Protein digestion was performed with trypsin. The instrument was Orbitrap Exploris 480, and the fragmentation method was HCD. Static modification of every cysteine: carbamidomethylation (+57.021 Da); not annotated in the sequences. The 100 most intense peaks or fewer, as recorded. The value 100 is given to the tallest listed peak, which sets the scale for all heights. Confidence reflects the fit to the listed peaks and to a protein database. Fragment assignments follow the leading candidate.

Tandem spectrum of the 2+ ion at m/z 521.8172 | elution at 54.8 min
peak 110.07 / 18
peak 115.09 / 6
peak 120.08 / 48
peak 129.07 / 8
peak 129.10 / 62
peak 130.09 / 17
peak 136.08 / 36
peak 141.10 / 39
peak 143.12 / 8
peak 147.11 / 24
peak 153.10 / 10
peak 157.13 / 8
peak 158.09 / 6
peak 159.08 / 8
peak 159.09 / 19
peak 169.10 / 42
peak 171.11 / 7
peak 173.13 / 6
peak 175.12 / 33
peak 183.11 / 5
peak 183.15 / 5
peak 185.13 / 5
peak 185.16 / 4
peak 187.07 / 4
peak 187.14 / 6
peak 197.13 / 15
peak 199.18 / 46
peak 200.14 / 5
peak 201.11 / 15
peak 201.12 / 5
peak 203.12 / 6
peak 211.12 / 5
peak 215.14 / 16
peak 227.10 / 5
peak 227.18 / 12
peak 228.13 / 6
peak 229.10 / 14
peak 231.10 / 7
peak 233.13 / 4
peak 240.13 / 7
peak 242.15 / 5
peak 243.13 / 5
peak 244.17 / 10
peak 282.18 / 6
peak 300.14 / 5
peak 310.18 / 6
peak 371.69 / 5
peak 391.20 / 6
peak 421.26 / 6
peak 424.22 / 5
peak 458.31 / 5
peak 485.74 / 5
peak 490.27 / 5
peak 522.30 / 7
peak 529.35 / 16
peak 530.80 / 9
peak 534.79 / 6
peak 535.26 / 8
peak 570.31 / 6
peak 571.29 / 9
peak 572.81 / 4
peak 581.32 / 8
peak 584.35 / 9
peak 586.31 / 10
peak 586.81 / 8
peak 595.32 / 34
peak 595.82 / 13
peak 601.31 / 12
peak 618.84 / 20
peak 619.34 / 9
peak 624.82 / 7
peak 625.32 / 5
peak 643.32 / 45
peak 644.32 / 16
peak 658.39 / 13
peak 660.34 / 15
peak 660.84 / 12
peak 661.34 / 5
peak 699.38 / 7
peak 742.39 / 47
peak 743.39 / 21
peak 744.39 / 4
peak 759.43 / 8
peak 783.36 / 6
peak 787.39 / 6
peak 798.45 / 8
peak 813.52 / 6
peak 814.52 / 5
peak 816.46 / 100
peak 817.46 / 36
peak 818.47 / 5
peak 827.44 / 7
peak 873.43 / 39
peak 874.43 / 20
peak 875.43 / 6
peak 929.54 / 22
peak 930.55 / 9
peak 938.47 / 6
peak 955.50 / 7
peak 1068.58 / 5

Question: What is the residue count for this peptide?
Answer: The peptide is 10 residues long.

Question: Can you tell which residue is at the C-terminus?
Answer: Arginine, R.

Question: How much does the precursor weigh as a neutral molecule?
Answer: M = (m/z − 1.00728) × 2 = 1041.620 Da.

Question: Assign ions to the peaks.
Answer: y1 (175.12), y4 (458.31), y5 (529.35), y6 (658.39), y7 (759.43), y8 (816.46), y9 (929.54), b2 (227.18), y1-17 (158.09), y8-18 (798.45), a2 (199.18), y8 iso1 (817.46), y8 iso2 (818.47), y9 iso1 (930.55)

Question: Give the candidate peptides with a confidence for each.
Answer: ILGTEAALVR
Confidence: 99%
Other candidates: nothing close
Probable co-eluting peptide: APMVGTFYR/2 at m/z 521.26, with b2 (169.10), b3 (300.14), y5 (643.32), y6 (742.39), y7 (873.43)